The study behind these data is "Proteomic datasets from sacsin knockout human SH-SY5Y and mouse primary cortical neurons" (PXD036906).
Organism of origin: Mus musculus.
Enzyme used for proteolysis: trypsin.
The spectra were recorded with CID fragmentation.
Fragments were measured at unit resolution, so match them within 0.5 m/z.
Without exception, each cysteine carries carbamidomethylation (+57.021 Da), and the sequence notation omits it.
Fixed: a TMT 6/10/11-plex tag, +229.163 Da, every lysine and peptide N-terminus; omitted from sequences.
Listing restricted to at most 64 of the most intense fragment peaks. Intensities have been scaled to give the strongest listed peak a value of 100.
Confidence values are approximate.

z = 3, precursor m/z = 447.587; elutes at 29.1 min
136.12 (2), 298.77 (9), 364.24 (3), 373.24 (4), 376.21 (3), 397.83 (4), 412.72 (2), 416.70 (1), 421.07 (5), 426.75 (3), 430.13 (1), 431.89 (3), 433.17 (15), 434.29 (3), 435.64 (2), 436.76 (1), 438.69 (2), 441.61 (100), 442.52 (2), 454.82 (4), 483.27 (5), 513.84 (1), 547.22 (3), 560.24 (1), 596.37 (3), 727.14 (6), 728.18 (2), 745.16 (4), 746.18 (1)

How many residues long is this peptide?
8 residues long.

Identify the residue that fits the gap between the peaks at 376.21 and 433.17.
They sit 56.96 apart, and that matches glycine (G) (residue mass 57.02).

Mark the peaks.
ion	m/z
precursor-H2O+++	441.61
y2+	433.17
y3++	298.77
b5++	373.24
b6++	454.82
b5+	745.16
y5++	397.83
y3+	596.37
y2+ isotope	434.29
y1+	376.21
b3+	547.22
b5-H2O++	364.24
b5+ isotope	746.18

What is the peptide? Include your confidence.
#1 ESTPTYGK [98%]

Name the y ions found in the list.
y1, y2, y3 and y5.

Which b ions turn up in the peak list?
b3, b5 and b6.